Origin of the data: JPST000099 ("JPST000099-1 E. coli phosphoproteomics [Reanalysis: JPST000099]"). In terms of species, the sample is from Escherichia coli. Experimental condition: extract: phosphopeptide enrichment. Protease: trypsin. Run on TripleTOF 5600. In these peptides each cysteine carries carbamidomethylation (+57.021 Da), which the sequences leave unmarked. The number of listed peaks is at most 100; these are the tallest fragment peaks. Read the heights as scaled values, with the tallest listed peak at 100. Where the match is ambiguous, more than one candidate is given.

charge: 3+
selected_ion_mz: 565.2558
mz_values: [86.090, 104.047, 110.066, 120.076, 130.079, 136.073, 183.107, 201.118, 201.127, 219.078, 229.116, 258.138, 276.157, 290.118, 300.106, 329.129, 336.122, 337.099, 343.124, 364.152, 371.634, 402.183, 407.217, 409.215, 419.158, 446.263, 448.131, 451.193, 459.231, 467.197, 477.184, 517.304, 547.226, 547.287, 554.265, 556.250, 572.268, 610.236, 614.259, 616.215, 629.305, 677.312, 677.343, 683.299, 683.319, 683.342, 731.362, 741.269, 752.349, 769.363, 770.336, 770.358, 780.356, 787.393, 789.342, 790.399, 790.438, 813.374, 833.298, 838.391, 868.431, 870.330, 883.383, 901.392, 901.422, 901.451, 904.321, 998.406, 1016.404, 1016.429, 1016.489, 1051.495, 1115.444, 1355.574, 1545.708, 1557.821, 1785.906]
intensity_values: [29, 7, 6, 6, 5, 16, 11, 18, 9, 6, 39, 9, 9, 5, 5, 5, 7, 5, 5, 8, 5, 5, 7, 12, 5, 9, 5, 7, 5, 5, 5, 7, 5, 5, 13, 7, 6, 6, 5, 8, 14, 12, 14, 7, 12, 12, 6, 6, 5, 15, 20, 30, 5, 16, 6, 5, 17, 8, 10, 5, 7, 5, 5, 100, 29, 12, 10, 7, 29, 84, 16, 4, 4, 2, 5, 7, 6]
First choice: GFY[Phospho]PACGALCAGIEK, 90%
PTMs: phosphorylation on Y3
Formula: C71H109N18O24PS2
Calculated mass: 1692.7041 Da
Cleavages seen: 7 of 14
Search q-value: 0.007
Observed mass: 1692.746 Da
Peak annotations: 136.073 -> Imm-Y; 677.343 -> y6; 901.451 -> y9-NH3; 904.321 -> b8; 276.157 -> y2; 446.263 -> y4; 616.215 -> b5; 517.304 -> y5; 790.399 -> y7; 448.131 -> b3